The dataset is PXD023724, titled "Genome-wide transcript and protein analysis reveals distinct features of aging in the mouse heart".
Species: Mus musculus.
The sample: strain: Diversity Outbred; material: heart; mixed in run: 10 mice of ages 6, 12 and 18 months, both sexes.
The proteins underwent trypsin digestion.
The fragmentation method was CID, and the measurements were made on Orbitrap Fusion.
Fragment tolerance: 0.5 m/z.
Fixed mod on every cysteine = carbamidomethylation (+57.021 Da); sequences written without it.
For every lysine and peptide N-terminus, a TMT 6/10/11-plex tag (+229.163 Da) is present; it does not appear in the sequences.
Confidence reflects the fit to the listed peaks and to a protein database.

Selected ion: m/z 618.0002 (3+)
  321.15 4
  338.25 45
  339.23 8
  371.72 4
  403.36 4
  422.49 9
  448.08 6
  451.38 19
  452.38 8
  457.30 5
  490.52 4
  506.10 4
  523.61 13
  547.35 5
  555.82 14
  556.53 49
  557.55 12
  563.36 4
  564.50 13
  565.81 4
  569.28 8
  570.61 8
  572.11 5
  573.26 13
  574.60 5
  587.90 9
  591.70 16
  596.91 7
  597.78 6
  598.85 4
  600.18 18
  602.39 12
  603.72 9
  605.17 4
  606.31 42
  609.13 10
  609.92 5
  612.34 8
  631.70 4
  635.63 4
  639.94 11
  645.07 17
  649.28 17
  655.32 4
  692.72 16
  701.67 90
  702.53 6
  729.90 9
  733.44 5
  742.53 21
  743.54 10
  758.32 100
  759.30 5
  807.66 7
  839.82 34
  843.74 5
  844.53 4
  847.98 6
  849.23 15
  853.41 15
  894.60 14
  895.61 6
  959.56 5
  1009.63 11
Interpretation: NLVWTDSDQLLYR
Confidence: 99%
Other candidates: none in contention
Modified residues: only the fixed ones | Elemental formula: C81[13C]4H131N20[15N]O25 | Calculated mass: 1850.9730 Da | Precursor mass error: +3.1 ppm | Share of listed intensity explained: 64% | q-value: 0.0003 | Precursor neutral mass: 1850.979 Da | Residues whose order the peaks leave open: N1-V3, D8-Q9
Identified fragments:
y2+ +YR 338.25
y3+ +L 451.38
y4+ +L 564.50
y6+ +DQ 807.66
y7+ +S 894.60
y7++ 448.08
y8+ +D 1009.63
y9++ +T 555.82
y10++ +W 649.28
b3+ +NLV 556.53
b4+ +W 742.53
b5+ +T 843.74
b5++ 422.49
b7++ +DS 523.61
b9++ +DQ 645.07
b10++ +L 701.67
b11++ +L 758.32
b12++ +Y 839.82
y10-H2O++ 639.94
b10-H2O++ or y5+ 692.72
precursor-H2O+++ 612.34
y3+ isotope 452.38
b3+ isotope 557.55
b4+ isotope 743.54
y7+ isotope 895.61